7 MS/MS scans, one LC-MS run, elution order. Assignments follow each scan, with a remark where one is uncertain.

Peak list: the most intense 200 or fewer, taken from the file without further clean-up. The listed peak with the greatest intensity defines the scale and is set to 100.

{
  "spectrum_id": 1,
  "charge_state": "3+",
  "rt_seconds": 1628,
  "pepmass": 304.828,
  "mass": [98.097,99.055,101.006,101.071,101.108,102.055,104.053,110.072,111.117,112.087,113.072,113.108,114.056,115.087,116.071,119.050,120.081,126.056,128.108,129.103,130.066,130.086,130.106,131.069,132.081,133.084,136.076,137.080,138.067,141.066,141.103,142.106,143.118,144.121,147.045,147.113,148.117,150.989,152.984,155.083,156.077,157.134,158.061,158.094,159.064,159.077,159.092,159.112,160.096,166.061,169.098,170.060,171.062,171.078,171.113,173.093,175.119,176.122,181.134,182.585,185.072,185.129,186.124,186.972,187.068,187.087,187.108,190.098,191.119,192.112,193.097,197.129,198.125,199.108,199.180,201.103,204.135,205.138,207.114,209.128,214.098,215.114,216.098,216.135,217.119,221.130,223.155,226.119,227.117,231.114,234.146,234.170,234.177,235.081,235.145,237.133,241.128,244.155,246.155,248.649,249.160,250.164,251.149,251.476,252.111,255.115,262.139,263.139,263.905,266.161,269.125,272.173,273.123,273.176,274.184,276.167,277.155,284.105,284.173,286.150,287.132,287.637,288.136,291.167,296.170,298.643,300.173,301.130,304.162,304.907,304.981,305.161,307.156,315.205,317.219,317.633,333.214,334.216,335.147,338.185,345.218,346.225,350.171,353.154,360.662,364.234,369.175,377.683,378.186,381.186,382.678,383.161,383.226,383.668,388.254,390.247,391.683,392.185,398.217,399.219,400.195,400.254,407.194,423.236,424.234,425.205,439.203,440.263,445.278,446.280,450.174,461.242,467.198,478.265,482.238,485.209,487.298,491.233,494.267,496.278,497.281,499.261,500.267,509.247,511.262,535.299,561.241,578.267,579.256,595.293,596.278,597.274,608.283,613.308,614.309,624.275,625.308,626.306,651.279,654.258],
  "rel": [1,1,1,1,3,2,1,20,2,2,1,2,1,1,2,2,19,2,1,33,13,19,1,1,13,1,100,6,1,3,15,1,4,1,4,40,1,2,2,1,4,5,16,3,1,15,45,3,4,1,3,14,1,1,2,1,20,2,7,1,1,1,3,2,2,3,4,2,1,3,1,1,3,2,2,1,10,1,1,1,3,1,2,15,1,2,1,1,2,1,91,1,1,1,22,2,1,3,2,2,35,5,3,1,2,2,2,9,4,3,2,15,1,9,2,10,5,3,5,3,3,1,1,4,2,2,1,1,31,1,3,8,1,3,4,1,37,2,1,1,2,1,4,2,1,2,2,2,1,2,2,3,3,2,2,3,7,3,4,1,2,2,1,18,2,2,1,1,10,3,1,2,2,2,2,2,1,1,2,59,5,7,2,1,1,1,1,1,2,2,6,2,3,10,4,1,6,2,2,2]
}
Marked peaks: [(147.11, "y1 +K"), (284.17, "y2 +H"), (398.22, "y3 +N"), (499.26, "y4 +T"), (613.31, "y5 +N"), (307.16, "y5(2+)"), (400.20, "y6(2+) +W"), (300.17, "b2 +LW"), (129.10, "y1-H2O"), (130.09, "y1-NH3"), (266.16, "y2-H2O"), (381.19, "y3-NH3"), (482.24, "y4-NH3"), (241.13, "y4-H2O(2+)"), (595.29, "y5-H2O"), (596.28, "y5-NH3"), (298.64, "y5-NH3(2+)"), (391.68, "y6-NH3(2+)"), (272.17, "a2"), (101.11, "imm K"), (110.07, "imm H"), (159.09, "imm W"), (130.11, "y1-H2O+i"), (148.12, "y1+i"), (160.10, "imm W+i"), (392.19, "y6-NH3(2+)+i"), (399.22, "y3+i"), (500.27, "y4+i"), (614.31, "y5+i")]
Assignment: LWNTNHK
Confidence in the match: 0.98
Molecular formula: C41H61N13O11 | Matched intensity: 22% | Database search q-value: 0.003 | Measured neutral mass: 911.462 Da

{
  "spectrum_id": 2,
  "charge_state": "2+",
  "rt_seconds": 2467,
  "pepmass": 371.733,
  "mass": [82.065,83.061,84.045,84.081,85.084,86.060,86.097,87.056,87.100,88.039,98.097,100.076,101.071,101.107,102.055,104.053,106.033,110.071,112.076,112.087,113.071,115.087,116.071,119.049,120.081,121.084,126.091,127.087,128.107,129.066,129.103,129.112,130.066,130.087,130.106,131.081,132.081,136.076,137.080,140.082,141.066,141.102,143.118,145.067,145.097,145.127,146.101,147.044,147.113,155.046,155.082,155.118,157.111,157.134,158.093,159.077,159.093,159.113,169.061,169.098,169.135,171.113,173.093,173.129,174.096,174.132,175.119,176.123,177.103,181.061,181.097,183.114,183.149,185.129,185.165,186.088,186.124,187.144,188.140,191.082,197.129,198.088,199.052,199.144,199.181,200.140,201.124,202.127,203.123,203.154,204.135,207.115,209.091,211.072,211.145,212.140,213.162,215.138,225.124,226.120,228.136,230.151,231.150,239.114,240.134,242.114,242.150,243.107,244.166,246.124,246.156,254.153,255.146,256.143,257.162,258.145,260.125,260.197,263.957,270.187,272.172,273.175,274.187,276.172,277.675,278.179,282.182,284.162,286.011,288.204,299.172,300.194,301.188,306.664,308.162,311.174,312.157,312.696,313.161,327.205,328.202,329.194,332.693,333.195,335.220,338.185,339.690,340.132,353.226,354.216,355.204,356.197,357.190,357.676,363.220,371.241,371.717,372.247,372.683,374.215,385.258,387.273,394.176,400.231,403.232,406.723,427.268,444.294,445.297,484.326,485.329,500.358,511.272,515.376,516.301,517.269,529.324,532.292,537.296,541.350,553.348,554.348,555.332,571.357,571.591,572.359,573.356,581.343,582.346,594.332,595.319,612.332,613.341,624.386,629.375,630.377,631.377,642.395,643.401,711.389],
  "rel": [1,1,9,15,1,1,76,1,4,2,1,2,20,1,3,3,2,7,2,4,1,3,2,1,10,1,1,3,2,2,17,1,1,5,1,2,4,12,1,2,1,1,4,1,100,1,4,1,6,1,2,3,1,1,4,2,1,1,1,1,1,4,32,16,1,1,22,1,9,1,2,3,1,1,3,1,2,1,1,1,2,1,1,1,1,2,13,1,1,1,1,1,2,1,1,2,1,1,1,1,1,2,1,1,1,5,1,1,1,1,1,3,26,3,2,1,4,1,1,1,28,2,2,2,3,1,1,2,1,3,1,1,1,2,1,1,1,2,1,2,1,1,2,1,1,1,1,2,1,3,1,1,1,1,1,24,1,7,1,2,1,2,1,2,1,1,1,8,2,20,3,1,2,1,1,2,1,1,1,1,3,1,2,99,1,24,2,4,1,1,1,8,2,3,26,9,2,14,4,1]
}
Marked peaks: [(175.12, "y1 +R"), (274.19, "y2 +V"), (387.27, "y3 +L"), (444.29, "y4 +G"), (629.38, "y6 +GQ"), (171.11, "b2 +IG"), (299.17, "b3 +Q"), (356.20, "b4 +G"), (157.11, "y1-H2O"), (158.09, "y1-NH3"), (257.16, "y2-NH3"), (427.27, "y4-NH3"), (555.33, "y5-NH3"), (338.19, "b4-H2O"), (143.12, "a2"), (328.20, "a4"), (363.22, "precursor-NH3(2+)"), (243.11, "int(GQG)"), (84.05, "imm Q-NH3"), (86.10, "imm L/I"), (101.07, "imm Q"), (112.09, "imm R-NH3"), (87.10, "imm L/I+i"), (176.12, "y1+i"), (445.30, "y4+i"), (630.38, "y6+i"), (631.38, "y6+2i")]
Assignment: IGQGLVR
Confidence in the match: 0.90
Molecular formula: C32H59N11O9 | Matched intensity: 23% | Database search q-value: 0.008 | Measured neutral mass: 741.451 Da

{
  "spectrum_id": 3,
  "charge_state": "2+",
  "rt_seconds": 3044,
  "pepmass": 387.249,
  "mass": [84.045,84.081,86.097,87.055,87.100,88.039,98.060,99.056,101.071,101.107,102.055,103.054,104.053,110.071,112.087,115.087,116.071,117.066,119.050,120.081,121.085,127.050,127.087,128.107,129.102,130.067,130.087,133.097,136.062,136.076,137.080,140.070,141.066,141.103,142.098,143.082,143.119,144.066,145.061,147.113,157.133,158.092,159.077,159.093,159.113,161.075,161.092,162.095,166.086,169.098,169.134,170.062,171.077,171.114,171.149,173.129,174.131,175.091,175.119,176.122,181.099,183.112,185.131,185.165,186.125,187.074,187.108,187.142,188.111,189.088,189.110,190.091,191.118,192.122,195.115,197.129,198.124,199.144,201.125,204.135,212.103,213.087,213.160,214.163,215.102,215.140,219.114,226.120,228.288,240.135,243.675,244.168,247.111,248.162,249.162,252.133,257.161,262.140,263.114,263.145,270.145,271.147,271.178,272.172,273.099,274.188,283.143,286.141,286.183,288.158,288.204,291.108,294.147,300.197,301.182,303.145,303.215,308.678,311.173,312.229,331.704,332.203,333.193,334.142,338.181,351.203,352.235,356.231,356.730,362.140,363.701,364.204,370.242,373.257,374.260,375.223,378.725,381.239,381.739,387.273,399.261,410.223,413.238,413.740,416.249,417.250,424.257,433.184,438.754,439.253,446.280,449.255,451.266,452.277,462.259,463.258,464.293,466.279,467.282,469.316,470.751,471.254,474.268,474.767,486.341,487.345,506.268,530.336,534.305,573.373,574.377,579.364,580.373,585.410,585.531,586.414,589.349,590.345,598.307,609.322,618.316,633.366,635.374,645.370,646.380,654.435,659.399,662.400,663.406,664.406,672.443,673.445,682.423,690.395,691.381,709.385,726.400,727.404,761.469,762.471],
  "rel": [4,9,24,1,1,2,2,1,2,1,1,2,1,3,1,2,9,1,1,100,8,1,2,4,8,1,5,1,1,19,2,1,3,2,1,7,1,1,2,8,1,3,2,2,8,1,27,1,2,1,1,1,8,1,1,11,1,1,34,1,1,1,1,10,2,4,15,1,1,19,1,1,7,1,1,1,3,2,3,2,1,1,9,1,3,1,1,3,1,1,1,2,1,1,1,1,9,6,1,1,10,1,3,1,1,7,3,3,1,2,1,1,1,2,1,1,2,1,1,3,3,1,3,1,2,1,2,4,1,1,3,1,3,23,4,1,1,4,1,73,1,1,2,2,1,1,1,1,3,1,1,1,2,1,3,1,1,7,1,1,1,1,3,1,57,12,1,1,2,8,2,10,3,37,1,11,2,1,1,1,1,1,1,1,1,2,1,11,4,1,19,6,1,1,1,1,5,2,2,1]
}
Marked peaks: [(175.12, "y1 +R"), (274.19, "y2 +V"), (373.26, "y3 +V"), (486.34, "y4 +L"), (243.68, "y4(2+)"), (585.41, "y5 +V"), (672.44, "y6 +S"), (189.09, "b2 +TS"), (288.16, "b3 +V"), (158.09, "y1-NH3"), (257.16, "y2-NH3"), (356.23, "y3-NH3"), (469.32, "y4-NH3"), (654.44, "y6-H2O"), (171.08, "b2-H2O"), (270.15, "b3-H2O"), (161.09, "a2"), (159.11, "int(SV-CO)"), (169.10, "int(SV-H2O)"), (171.15, "int(VV-CO)"), (185.17, "int(VL-CO)"), (187.11, "int(SV)"), (199.14, "int(VV)"), (213.16, "int(VL)"), (312.23, "int(VLV)"), (399.26, "int(SVLV)"), (86.10, "imm L/I"), (112.09, "imm R-NH3"), (87.10, "imm L/I+i"), (162.10, "a2+i"), (176.12, "y1+i"), (188.11, "int(SV)+i"), (190.09, "b2+i"), (214.16, "int(VL)+i"), (271.15, "b3-H2O+i"), (374.26, "y3+i"), (487.35, "y4+i"), (586.41, "y5+i"), (673.45, "y6+i")]
Assignment: TSVLVVR
Confidence in the match: 0.98
Molecular formula: C34H64N10O10 | Matched intensity: 42% | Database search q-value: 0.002 | Measured neutral mass: 772.483 Da
Probably co-isolated: FADVM[Oxidation]IYRK [z=3] - y1 147.11, b2 219.11, y2 303.22, b3 334.14, y3 466.28, y4 579.36, y5 726.40

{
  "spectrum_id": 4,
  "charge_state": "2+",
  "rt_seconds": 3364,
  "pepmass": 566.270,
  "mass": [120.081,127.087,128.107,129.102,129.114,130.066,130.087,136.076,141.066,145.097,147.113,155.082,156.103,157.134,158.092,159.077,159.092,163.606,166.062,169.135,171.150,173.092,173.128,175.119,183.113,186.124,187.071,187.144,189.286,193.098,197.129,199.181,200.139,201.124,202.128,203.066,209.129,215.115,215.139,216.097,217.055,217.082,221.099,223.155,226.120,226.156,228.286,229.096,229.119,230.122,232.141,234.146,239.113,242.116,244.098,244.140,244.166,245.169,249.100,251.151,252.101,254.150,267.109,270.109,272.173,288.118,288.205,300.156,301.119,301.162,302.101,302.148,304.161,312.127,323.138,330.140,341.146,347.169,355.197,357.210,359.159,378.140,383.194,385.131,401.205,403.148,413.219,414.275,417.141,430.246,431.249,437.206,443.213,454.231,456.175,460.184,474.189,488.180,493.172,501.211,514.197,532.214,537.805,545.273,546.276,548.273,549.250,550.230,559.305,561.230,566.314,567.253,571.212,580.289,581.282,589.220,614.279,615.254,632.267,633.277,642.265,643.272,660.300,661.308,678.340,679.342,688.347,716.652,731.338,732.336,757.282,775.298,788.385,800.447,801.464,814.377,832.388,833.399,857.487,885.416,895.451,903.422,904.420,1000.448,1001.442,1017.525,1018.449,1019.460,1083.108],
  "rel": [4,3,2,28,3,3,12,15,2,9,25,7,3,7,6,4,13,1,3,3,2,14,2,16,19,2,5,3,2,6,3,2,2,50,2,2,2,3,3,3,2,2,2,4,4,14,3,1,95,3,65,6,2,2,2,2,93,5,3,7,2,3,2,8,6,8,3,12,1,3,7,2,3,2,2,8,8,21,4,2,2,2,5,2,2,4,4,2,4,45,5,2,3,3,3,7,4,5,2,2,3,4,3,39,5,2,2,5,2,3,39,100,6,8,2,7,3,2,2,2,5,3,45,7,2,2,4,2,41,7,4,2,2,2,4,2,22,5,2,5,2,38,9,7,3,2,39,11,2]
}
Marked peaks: no assignments
Assignment: unassigned
Measured neutral mass: 1130.525 Da

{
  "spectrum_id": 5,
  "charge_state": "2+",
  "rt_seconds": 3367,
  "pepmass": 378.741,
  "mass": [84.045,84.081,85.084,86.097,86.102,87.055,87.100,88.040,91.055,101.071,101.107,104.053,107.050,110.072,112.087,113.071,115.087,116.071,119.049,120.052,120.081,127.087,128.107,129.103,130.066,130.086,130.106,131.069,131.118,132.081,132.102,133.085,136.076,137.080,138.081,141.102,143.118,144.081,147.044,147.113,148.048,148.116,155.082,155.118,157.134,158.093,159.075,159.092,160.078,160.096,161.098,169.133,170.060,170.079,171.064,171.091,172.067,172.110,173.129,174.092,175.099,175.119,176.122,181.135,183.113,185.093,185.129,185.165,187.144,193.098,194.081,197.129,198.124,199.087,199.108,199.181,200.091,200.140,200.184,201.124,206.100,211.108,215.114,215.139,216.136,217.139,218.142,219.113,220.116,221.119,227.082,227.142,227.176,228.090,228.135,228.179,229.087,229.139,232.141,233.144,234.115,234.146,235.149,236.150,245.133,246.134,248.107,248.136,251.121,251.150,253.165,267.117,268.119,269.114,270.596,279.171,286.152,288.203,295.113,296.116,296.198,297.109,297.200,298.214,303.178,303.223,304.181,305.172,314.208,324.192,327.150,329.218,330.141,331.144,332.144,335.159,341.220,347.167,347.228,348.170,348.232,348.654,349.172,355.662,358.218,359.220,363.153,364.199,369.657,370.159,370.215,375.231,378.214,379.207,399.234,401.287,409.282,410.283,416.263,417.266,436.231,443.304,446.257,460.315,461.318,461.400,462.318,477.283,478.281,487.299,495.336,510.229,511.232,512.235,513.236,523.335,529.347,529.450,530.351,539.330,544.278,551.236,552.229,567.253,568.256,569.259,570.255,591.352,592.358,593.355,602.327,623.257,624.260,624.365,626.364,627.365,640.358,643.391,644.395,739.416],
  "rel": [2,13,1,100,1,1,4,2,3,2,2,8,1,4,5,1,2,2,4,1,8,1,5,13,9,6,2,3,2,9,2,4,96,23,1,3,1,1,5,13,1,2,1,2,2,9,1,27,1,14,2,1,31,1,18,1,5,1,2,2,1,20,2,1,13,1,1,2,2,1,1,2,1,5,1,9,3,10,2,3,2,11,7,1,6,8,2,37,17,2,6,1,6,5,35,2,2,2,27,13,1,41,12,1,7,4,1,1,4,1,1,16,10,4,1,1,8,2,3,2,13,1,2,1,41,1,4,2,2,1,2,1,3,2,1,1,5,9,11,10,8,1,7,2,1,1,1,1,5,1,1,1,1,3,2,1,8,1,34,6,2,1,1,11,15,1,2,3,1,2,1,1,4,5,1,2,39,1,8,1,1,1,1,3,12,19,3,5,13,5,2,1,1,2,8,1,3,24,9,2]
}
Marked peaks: [(175.12, "y1 +R"), (232.14, "y2 +G"), (303.18, "y3 +A"), (416.26, "y4 +I"), (529.35, "y5 +L"), (643.39, "y6 +N"), (228.14, "b2 +LN"), (341.22, "b3 +L"), (158.09, "y1-NH3"), (215.11, "y2-NH3"), (286.15, "y3-NH3"), (399.23, "y4-NH3"), (626.36, "y6-NH3"), (211.11, "b2-NH3"), (324.19, "b3-NH3"), (200.14, "a2"), (298.21, "int(LIA)"), (86.10, "imm L/I"), (87.06, "imm N"), (112.09, "imm R-NH3"), (87.10, "imm L/I+i"), (176.12, "y1+i"), (229.14, "b2+i"), (304.18, "y3+i"), (417.27, "y4+i"), (530.35, "y5+i"), (627.37, "y6-NH3+i"), (644.40, "y6+i")]
Assignment: LNLIAGR
Confidence in the match: 0.95
Molecular formula: C33H61N11O9 | Matched intensity: 32% | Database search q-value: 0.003 | Measured neutral mass: 755.467 Da

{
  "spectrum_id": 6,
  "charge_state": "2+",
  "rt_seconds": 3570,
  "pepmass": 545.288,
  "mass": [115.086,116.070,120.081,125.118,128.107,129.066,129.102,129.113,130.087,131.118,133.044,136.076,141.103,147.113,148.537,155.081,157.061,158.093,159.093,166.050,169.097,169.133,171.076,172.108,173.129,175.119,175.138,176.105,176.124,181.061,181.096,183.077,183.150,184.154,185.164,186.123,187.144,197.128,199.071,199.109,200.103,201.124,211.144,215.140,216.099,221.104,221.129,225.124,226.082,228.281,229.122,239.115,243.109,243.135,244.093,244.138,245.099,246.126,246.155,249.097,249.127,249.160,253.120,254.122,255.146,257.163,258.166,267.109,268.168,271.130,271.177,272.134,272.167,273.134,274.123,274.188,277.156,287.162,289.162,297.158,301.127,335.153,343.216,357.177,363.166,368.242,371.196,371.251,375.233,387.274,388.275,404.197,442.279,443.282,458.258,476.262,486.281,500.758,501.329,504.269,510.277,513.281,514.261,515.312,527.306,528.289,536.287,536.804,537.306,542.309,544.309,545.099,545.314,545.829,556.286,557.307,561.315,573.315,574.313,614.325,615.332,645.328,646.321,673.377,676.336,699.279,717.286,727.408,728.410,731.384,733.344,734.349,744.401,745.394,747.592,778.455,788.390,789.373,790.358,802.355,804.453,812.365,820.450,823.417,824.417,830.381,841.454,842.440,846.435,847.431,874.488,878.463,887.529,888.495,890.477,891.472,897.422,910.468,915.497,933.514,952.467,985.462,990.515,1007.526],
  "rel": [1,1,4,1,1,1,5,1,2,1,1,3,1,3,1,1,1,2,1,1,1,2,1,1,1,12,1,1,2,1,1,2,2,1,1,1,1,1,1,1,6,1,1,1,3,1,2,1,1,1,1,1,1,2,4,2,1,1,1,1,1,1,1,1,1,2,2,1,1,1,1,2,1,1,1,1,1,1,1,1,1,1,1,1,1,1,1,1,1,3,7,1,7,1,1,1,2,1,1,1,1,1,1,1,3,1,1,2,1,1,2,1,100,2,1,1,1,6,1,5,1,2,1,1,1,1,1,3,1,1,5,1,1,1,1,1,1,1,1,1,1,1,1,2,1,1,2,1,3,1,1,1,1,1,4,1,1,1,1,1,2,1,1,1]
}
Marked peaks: [(175.12, "y1 +R"), (442.28, "y4 +GPL"), (557.31, "y5 +D"), (614.33, "y6 +G"), (727.41, "y7 +L"), (890.48, "y8 +Y"), (200.10, "b2 +AQ"), (363.17, "b3 +Y"), (158.09, "y1-NH3"), (271.18, "y2-NH3"), (500.76, "y9-H2O(2+)"), (183.08, "b2-NH3"), (172.11, "a2"), (536.29, "precursor-H2O(2+)"), (268.17, "int(GPL)"), (129.11, "imm R"), (136.08, "imm Y"), (176.12, "y1+i"), (443.28, "y4+i"), (615.33, "y6+i"), (728.41, "y7+i")]
Assignment: AQYLGDGPLR
Confidence in the match: 0.95
Molecular formula: C48H76N14O15 | Matched intensity: 18% | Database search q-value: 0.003 | Measured neutral mass: 1088.561 Da

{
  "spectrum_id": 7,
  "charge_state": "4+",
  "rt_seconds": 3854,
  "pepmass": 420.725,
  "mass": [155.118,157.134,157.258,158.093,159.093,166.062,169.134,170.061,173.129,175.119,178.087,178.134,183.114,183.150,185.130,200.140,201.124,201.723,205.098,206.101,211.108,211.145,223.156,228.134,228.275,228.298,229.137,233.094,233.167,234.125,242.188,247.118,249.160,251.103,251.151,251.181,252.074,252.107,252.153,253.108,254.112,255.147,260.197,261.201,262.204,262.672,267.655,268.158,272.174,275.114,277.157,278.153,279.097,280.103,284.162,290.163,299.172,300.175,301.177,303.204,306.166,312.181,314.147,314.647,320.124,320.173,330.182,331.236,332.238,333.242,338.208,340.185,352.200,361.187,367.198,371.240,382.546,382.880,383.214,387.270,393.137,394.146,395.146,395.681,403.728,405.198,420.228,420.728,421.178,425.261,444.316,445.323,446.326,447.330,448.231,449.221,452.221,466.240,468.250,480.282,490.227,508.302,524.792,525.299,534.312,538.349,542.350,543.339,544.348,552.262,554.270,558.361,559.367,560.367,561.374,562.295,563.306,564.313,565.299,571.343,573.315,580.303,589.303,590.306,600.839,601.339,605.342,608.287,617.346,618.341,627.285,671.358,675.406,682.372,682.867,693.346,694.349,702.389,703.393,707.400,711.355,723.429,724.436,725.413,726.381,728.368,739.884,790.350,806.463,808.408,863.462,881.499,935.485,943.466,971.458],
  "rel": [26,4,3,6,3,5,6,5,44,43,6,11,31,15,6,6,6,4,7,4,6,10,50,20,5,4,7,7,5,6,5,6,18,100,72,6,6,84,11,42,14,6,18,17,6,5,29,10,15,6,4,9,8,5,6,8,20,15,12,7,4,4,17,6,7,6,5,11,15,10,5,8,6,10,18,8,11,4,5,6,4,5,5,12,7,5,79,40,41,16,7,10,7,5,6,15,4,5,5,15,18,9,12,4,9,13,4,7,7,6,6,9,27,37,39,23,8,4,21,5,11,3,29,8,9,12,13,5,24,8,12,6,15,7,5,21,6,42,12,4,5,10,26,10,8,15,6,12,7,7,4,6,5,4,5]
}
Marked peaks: no assignments
Assignment: unidentified
Measured neutral mass: 1678.871 Da

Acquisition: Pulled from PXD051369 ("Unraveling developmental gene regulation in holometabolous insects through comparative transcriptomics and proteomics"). The biological material was derived from Bombyx mori. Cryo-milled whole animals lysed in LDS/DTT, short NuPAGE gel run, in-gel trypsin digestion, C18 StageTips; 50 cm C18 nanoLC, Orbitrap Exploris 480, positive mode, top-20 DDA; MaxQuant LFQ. The digest was prepared with trypsin. Spectra from Orbitrap Exploris 480, fragmentation method HCD.